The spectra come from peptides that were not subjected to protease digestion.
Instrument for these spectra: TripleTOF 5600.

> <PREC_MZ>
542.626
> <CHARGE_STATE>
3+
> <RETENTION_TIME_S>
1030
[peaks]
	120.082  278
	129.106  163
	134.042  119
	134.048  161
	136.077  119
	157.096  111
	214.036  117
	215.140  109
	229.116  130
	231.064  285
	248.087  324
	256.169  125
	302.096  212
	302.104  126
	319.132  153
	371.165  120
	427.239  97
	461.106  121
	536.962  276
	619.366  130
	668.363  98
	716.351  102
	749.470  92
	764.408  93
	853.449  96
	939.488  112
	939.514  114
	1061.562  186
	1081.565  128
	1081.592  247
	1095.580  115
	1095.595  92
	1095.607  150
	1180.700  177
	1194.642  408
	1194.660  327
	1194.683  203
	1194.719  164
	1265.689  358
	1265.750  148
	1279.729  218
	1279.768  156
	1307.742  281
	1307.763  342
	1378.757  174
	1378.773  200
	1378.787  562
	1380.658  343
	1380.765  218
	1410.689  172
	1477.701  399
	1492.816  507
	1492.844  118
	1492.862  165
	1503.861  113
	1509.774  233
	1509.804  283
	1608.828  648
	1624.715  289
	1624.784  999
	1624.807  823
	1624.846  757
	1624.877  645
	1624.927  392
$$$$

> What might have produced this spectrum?
1) VGVFQHGKVEIIAND, near certain, 99%

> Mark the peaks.
immonium F = 120.082, b2+ = 157.096, y2-NH3+ = 231.064, y2+ = 248.087, b3+ = 256.169, y3-NH3+ = 302.096, b8++ = 427.239, b6+ = 668.363, b10+ = 1081.592, y10+ = 1095.580, b11+ = 1194.660, b12+ = 1307.742, b13+ = 1378.787, b14+ = 1492.816, y14-NH3+ = 1509.774

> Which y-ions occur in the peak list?
y2 and y10.

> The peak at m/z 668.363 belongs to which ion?
The ion observed at m/z 668.363 is b6+. It represents the first 6 residues (VGVFQH), charge 1+.

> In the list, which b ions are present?
b2, b3, b6, b8, b10, b11, b12, b13 and b14.